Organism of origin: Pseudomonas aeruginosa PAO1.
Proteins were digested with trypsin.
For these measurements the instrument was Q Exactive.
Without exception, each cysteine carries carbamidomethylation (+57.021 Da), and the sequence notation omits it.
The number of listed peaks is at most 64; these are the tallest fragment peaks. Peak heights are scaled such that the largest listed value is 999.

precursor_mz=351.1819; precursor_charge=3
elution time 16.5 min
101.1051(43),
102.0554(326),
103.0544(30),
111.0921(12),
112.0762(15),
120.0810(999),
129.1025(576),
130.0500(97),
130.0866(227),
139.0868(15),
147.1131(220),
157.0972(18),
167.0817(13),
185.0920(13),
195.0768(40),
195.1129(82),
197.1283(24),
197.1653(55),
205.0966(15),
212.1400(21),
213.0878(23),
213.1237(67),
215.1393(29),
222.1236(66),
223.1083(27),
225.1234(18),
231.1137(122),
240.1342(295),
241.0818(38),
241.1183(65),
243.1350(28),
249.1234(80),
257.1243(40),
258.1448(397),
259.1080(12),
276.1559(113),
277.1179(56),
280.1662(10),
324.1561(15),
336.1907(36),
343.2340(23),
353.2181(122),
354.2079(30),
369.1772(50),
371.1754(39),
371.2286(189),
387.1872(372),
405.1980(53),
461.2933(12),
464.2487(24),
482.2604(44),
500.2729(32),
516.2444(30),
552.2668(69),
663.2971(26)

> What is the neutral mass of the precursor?
In daltons, 1050.524, from (m/z − 1.00728) × 3.

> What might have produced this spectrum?
KELEFEEK - very high, 99%

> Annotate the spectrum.
147.1131 y1; 276.1559 y2; 405.1980 y3; 552.2668 y4; 258.1448 b2; 371.2286 b3; 500.2729 b4; 129.1025 y1-H2O; 130.0866 y1-NH3; 387.1872 y3-H2O; 663.2971 y5-H2O; 240.1342 b2-H2O; 241.1183 b2-NH3; 353.2181 b3-H2O; 482.2604 b4-H2O; 343.2340 a3; 215.1393 internal EL-CO; 225.1234 internal EL-H2O; 243.1350 internal EL; 249.1234 internal EF-CO; 259.1080 internal EF-H2O; 277.1179 internal EF; 102.0554 imm(E); 120.0810 imm(F)

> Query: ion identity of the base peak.
At m/z 120.0810 the ion is imm(F), which denotes the immonium ion of phenylalanine.

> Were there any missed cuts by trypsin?
Yes; the enzyme missed 1, after K1.

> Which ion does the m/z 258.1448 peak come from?
m/z 258.1448 is labelled b2, which refers to the first 2 residues (KE), charge 1+.